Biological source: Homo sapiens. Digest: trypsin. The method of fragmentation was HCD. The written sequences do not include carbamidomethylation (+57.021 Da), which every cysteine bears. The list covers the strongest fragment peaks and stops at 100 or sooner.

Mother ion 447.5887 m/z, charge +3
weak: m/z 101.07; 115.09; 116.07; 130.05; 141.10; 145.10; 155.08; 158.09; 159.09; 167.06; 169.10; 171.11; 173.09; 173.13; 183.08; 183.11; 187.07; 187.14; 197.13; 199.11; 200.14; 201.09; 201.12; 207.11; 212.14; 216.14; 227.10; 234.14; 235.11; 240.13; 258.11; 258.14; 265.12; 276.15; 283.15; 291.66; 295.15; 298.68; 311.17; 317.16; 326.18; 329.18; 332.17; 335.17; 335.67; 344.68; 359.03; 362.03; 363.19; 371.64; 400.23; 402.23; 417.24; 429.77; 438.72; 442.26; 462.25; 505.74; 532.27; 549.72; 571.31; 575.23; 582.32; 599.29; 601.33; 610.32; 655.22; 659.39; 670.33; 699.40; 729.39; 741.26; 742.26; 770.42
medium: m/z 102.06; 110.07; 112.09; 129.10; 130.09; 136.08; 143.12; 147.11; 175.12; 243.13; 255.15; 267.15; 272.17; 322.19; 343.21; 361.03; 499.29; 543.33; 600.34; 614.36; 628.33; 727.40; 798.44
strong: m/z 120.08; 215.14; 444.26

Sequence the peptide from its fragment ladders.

The precursor ion (m/z 447.5887, charge 3+) has a neutral mass of 1339.744 Da.

y ladder from the C-terminus, baseline water + proton = 19.018:
y1 175.12: +156.10 = R
y2 272.17: +97.05 = P
y3 343.21: +71.04 = A
y4 444.26: +101.05 = T
y5 543.33: +99.07 = V
y6 614.36: +71.03 = A
From the end of the y ladder to the whole peptide (MH+): 726.39 = residues not identified by this step

From a start of one proton (1.007), the b ions read from the N-terminal end:
b2 200.14: +199.13 = a gap that may be A + K (this step gives no order)
b3 329.18: +129.04 = E
b4 442.26: +113.08 = L/I
b5 571.31: +129.05 = E
b6 628.33: +57.02 = G
b7 727.40: +99.07 = V
b8 798.44: +71.04 = A

From these steps alone: <199.13>ELEGVAVTAPR. Any L could be I.

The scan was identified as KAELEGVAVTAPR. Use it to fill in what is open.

KA weighs 199.132, for the gap of 199.13.
Peptide mass: 1339.746 Da (calculated).

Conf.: very strong
Annotated peaks: 175.12 (y1); 272.17 (y2); 343.21 (y3); 444.26 (y4); 543.33 (y5); 614.36 (y6); 200.14 (b2); 329.18 (b3); 442.26 (b4); 571.31 (b5); 628.33 (b6); 727.40 (b7); 798.44 (b8); 158.09 (y1-NH3); 255.15 (y2-NH3); 298.68 (y6-H2O^2+); 183.11 (b2-NH3); 311.17 (b3-H2O); 610.32 (b6-H2O); 600.34 (a6); 102.06 (Imm-E); 112.09 (Imm-R-NH3)